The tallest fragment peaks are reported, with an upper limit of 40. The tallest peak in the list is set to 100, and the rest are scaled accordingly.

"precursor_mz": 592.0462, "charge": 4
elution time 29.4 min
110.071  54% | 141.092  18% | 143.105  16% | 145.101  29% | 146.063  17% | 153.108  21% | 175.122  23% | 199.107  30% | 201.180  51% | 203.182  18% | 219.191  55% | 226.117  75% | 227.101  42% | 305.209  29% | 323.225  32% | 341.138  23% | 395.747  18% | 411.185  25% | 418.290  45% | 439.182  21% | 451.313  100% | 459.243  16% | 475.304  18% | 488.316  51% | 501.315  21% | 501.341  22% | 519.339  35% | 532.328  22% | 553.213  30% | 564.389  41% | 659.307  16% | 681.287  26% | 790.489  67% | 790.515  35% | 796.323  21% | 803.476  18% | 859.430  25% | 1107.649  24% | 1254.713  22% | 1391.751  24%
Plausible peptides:
#1 (ac)-MQHNQNVDIDPQLPEIK(itraq8), probability 90%
Elemental formula: C95[13C]7H165N28[15N]O33S
Calculated monoisotopic mass: 2364.2050 Da
Error: -20.8 ppm
Backbone bonds with an ion: 4 of 16
Annotation: 451.31: y1, 790.49: y4, 395.75: y4 2+, 553.21: b4, 341.14: b5 2+, 146.06: a1, 110.07: imm H, 305.21: tag ion

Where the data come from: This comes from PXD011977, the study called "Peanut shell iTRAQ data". The sample was prepared from Arachis hypogaea. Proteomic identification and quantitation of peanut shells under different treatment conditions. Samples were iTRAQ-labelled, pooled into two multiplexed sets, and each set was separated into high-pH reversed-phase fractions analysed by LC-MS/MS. Recorded for this sample: run type: fraction series; material: shell; extract: high-pH reversed-phase peptide fraction; itraq channels: mixed treatment conditions. The protease used was trypsin. Which instrument? TripleTOF 5600.